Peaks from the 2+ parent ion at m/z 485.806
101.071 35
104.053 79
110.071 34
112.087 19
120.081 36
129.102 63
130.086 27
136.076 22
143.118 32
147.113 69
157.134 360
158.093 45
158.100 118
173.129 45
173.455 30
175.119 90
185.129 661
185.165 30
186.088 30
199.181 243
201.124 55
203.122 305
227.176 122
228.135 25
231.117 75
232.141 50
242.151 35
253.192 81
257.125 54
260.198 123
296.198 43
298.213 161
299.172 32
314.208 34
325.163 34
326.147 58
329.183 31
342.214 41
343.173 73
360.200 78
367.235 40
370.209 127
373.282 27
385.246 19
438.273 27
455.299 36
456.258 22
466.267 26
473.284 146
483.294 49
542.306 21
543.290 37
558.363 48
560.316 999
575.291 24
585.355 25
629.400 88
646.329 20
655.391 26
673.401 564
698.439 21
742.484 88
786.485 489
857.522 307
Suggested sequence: IALISLQGR 0.99
Mods: none
Molecular formula: C43H79N13O12
Cleavages seen: 8 of 8
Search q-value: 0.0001
Protein match: Putative metallophosphoesterase (HMPREF0397_1878, D5RF93)
Position in protein: 109-117
Protein's organism: Fusobacterium nucleatum
Measured neutral mass: 969.597 Da
Residues the ladder does not order: none
Ion assignments: 101.071 immonium Q, 112.087 immonium R-NH3, 157.134 a2, 158.093 y1-NH3, 173.129 internal-IS-CO, 175.119 y1, 185.129 b2, 186.088 internal-QG, 199.181 internal-LI-CO, 201.124 internal-IS, 227.176 internal-LI, 232.141 y2, 242.151 internal-LQ, 296.198 internal-LIS-H2O, 298.213 b3, 299.172 internal-LQG, 314.208 internal-LIS, 329.183 internal-SLQ, 343.173 y3-NH3, 360.200 y3, 385.246 internal-ALIS, 456.258 y4-NH3, 473.284 y4, 542.306 y5-H2O, 543.290 y5-NH3, 560.316 y5, 655.391 y6-H2O, 673.401 y6, 786.485 y7, 857.522 y8

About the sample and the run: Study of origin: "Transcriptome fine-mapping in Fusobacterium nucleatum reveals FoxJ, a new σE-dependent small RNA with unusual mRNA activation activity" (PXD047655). Taxonomy: Fusobacterium nucleatum subsp. nucleatum ATCC 23726. Experimental condition: strain: ATCC 23726; material: cells; genome: NZ_CP028109.1. The proteins had been digested by trypsin. Recorded with HCD fragmentation (instrument: Orbitrap Fusion).